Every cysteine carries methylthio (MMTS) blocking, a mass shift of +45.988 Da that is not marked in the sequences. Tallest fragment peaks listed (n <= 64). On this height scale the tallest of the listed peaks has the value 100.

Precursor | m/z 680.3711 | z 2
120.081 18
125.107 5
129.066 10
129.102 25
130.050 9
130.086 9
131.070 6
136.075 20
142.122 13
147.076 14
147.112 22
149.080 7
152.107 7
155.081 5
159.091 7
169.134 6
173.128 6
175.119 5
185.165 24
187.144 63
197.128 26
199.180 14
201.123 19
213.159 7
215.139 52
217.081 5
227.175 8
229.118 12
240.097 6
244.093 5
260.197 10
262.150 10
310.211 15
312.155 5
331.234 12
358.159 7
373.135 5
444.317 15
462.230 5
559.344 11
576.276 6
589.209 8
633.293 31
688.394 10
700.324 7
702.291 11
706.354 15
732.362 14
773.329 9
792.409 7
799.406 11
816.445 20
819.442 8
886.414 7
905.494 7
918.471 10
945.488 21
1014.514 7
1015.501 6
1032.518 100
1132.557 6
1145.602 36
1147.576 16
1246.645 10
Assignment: LTISEQEDLALK (99%)
PTMs: none | Monoisotopic mass: 1358.7293 Da | Error: -1.2 ppm | Bond coverage: 10 of 11 | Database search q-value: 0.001 | Measured neutral mass: 1358.728 Da
Assignments: 147.112 [y1 +K]; 260.197 [y2 +L]; 331.234 [y3 +A]; 444.317 [y4 +L]; 559.344 [y5 +D]; 816.445 [y7 +QE]; 945.488 [y8 +E]; 1032.518 [y9 +S]; 1145.602 [y10 +I]; 1246.645 [y11 +T]; 215.139 [b2 +LT]; 129.102 [y1-H2O]; 130.086 [y1-NH3]; 1014.514 [y9-H2O]; 1015.501 [y9-NH3]; 197.128 [b2-H2O]; 310.211 [b3-H2O]; 187.144 [a2]; 173.128 [int(IS-CO)]; 201.123 [int(IS)]; 217.081 [int(SE)]; 229.118 [int(DL)]; 358.159 [int(EDL)]; 373.135 [int(QED)]

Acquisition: This one is from Marchantia polymorpha. The enzyme used for digestion was trypsin. Fragmentation: HCD; instrument: Orbitrap Exploris 480.